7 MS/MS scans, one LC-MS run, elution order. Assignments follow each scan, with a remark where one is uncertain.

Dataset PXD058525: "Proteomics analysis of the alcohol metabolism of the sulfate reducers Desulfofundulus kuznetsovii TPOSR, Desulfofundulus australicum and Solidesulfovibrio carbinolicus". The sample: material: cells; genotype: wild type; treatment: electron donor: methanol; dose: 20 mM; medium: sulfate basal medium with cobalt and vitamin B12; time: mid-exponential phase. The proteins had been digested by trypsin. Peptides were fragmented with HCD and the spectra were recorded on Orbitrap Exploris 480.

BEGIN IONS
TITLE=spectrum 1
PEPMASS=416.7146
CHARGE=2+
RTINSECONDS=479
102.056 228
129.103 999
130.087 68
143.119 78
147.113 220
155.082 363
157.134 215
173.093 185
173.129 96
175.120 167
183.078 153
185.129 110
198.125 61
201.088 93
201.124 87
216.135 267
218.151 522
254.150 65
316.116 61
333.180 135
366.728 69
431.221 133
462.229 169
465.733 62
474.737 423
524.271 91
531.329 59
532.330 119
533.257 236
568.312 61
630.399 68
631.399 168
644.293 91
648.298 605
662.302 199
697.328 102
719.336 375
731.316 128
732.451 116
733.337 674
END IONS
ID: LAGEESAR
Confidence: 75%
Alternative assignments: something unlisted - 25%
Annotation: y1+ at 175.12 | y4+ at 462.23 | y6+ at 648.30 | y7+ at 719.34 | b2+ at 185.13 | a2+ at 157.13 | internal GEE at 316.12 | E immonium at 102.06
Looks chimeric with: EAVSKAEAEDAK (3+), giving y1+ at 147.11 | b2+ at 201.09 | y2+ at 218.15 | y3+ at 333.18 | y5+ at 533.26 | y6+ at 662.30 | y7+ at 733.34

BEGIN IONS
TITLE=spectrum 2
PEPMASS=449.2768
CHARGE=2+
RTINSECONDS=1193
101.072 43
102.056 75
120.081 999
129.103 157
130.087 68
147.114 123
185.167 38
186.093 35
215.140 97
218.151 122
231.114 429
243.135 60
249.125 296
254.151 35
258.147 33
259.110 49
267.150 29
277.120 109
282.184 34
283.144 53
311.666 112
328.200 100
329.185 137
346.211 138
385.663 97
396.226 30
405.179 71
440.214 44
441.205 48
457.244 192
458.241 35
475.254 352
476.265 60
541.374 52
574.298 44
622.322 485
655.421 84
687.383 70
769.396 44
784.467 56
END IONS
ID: IENPAILK
Confidence: 75%
Alternative assignments: something unlisted - 25%
Annotation: y1+ at 147.11 | y5+ at 541.37 | y6+ at 655.42 | y7+ at 784.47 | b2+ at 243.14 | y1-H2O+ at 129.10 | y1-NH3+ at 130.09 | a2+ at 215.14 | a3+ at 329.19 | E immonium at 102.06
Looks chimeric with: EFFEQAK (2+), giving y2+ at 218.15 | b2+ at 277.12 | y3+ at 346.21 | y4+ at 475.25 | y5+ at 622.32 | y6+ at 769.40

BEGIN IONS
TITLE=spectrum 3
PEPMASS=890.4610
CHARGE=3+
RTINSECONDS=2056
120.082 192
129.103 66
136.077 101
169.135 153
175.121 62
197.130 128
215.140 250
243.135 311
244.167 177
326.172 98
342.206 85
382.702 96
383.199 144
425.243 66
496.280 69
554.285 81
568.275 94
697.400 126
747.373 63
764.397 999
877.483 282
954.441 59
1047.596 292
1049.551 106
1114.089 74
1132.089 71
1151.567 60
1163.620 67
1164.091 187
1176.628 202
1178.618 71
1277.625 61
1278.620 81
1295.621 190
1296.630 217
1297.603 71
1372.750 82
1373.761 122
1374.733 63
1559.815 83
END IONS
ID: unassigned
Several fragments fit a peptide of similar m/z: ELVTEYVM(ox)KGEPVEGIIPVTYER (3+), giving y1+ at 175.12 | b2+ at 243.14 | y4+ at 568.28 | y6+ at 764.40 | y7+ at 877.48 | y10+ at 1176.63 | b11+ at 1295.62 | y12+ at 1372.75

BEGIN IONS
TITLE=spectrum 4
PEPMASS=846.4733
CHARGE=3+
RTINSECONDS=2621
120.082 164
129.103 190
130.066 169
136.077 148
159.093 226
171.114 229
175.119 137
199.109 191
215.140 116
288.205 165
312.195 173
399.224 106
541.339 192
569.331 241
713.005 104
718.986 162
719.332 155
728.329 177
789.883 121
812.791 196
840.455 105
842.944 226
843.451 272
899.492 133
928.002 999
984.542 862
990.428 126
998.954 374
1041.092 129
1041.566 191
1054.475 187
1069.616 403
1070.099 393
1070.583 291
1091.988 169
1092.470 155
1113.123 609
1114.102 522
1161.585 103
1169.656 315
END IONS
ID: unidentified

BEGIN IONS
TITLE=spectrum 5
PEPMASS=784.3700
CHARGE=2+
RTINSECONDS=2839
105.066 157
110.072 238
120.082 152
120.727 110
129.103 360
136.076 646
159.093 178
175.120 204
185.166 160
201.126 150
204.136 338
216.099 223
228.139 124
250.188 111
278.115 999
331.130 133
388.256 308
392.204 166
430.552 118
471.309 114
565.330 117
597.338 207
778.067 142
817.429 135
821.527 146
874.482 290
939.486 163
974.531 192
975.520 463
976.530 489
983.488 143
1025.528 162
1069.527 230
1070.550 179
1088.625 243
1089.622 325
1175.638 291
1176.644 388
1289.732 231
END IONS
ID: no confident match

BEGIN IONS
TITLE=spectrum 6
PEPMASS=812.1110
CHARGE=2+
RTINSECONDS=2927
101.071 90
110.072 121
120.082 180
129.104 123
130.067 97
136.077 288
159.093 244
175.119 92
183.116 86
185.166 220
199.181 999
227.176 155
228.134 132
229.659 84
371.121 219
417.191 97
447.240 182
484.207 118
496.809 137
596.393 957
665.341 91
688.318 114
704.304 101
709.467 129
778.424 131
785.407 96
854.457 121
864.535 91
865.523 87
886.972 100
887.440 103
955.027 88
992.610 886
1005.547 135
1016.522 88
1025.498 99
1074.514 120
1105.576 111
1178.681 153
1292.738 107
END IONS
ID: unidentified

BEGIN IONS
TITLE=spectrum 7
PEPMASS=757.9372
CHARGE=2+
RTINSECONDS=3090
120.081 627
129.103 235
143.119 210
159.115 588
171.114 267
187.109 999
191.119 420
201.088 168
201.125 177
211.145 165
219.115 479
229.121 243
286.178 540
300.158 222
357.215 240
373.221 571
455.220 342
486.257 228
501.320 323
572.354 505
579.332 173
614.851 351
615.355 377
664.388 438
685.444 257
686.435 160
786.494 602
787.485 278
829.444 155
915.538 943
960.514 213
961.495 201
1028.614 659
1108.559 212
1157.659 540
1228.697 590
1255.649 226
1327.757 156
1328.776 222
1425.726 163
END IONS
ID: none found